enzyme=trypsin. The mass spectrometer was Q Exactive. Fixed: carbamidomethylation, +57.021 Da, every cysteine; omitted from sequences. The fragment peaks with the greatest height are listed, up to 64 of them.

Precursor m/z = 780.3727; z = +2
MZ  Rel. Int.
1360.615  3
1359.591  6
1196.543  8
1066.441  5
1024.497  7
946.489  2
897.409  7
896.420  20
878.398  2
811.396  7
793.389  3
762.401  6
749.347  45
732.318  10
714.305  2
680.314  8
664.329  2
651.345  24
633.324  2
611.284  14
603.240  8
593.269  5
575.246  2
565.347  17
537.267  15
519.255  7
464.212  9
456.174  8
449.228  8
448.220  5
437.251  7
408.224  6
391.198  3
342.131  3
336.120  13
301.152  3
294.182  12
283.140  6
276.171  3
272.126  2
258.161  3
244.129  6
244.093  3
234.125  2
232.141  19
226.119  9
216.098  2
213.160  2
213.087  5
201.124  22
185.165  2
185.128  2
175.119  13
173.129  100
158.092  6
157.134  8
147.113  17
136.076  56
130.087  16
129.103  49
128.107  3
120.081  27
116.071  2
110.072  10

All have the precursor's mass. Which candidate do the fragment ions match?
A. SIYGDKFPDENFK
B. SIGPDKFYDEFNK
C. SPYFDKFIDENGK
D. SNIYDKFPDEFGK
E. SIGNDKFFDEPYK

The answer is A. Count of matched b and y ions: 12 for A, 5 for B, 1 for C, 1 for D and 4 for E.

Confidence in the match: 99%
Matched peaks: 120.081 [Imm-F]; 129.103 [y1-18]; 130.087 [y1-17]; 136.076 [Imm-Y]; 147.113 [y1]; 173.129 [a2]; 201.124 [b2]; 213.087 [PD internal]; 216.098 [EN-28 internal]; 244.093 [EN internal]; 244.129 [DK internal]; 276.171 [y2-18]; 294.182 [y2]; 301.152 [GDK internal]; 336.120 [YGD internal]; 342.131 [PDE internal]; 391.198 [y3-17]; 408.224 [y3]; 448.220 [GDKF internal]; 456.174 [PDEN internal]; 464.212 [YGDK internal]; 519.255 [y4-18]; 537.267 [y4]; 603.240 [PDENF internal]; 664.329 [b6]; 680.314 [y11(2+)]; 732.318 [y6-17]; 749.347 [y6]; 793.389 [b7-18]; 811.396 [b7]; 878.398 [y7-18]; 896.420 [y7]; 1024.497 [y8]; 1196.543 [y10]